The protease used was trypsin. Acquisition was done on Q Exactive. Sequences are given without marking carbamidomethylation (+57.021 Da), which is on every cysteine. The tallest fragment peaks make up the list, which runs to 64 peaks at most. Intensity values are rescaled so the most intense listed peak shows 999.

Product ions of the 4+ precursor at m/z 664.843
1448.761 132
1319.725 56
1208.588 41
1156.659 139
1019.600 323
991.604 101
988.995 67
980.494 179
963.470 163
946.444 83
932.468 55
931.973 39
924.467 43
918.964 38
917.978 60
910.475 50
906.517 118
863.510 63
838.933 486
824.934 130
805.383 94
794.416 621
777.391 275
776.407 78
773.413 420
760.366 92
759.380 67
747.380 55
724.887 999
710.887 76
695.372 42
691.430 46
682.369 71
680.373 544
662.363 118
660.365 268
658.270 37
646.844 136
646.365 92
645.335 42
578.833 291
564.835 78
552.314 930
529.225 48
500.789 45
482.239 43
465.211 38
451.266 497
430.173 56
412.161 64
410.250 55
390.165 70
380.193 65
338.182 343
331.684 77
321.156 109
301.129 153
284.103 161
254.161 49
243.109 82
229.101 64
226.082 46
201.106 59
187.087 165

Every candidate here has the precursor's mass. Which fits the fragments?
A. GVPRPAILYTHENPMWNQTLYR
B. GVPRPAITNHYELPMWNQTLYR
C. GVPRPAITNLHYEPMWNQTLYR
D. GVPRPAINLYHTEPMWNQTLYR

GVPRPAITNLHYEPMWNQTLYR (C).

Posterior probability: 0.99
Peak identities: 724.887 [b13(2+)] | 552.314 [y4] | 794.416 [y6] | 680.373 [y5] | 451.266 [y3] | 838.933 [b15(2+)] | 773.413 [b14(2+)] | 338.182 [y2] | 1019.600 [b10] | 578.833 [b11(2+)] | 777.391 [y6-NH3] | 660.365 [b12(2+)] | 980.494 [y7] | 963.470 [y7-NH3] | 301.129 [HY internal] | 1156.659 [b11] | 1448.761 [b13] | 662.363 [y5-H2O] | 906.517 [b9] | 321.156 [y2-NH3] | 991.604 [a10] | 243.109 [NQ internal] | 776.407 [y6-H2O] | 331.684 [y5-H2O(2+)] | 390.165 [YEP internal] | 988.995 [b17(2+)] | 412.161 [HYE-H2O internal] | 229.101 [PM internal] | 201.106 [PM-CO internal] | 430.173 [HYE internal] | 1319.725 [b12] | 932.468 [b16(2+) iso1] | 410.250 [b4] | 254.161 [PR internal] | 529.225 [PMWN internal] | 691.430 [b7] | 482.239 [y7-NH3(2+)] | 1208.588 [y9] | 931.973 [b16(2+)]